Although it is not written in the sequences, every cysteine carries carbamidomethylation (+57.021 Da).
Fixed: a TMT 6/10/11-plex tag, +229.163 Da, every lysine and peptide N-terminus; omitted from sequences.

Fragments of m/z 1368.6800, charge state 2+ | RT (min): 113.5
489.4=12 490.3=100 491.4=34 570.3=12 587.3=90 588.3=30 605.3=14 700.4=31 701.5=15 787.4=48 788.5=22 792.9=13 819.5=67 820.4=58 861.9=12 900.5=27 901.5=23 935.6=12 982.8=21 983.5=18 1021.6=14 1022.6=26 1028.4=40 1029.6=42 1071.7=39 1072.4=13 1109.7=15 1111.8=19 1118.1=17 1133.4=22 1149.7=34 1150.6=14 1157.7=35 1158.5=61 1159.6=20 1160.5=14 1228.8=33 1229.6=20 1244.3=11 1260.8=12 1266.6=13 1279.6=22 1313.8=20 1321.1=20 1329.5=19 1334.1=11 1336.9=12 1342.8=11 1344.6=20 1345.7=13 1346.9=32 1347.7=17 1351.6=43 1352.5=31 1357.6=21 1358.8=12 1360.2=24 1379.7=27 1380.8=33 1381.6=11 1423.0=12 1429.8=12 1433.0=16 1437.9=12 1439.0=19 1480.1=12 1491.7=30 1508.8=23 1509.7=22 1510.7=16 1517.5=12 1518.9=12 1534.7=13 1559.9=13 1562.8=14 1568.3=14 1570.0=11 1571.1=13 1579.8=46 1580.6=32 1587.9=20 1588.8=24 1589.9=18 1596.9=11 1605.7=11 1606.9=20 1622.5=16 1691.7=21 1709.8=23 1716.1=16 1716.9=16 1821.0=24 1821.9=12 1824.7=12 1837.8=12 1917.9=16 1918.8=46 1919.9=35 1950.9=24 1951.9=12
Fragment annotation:
y2 490.3
y2+i 491.4
b3-NH3 570.3
b3 587.3
y3 605.3
b4 700.4
b4+i 701.5
b5 787.4
b5+i 788.5
y5 819.5
b6 900.5
y7 1021.6
b7 1028.4
y8 1149.7
y8+i 1150.6
b8 1157.7
b9 1228.8
b9+i 1229.6
b10 1357.6
b10+i 1358.8
y10 1379.7
y11-NH3 1491.7
y11 1508.8
y11+i 1509.7
y12 1579.8
y12+i 1580.6
b12 1587.9
b12+i 1588.8
b15 1917.9
Top hit: NQDLSLQEAETEQSDTLDNK
Match confidence: almost certain, 99%
Lower-ranked matches: none close
Modifications: only the fixed ones
Theoretical neutral mass: 2735.3503 Da
Precursor error: -1.8 ppm
Share of listed intensity explained: 40%
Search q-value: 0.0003
Protein match: Rho GTPase-activating protein 21 (ARHGAP21, Q5T5U3)
Species: Homo sapiens
Measured neutral mass: 2735.345 Da
Residues whose order the peaks leave open: N1-D3, T11-E12, S14-D15, T16-L17, N19-K20

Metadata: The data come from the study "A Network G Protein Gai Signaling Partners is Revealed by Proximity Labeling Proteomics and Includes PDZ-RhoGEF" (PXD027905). The analysed material came from Homo sapiens. Proteins were digested with trypsin. The fragmentation method was CID, and the measurements were made on Orbitrap Fusion. Fragment m/z values are accurate only to about 0.5.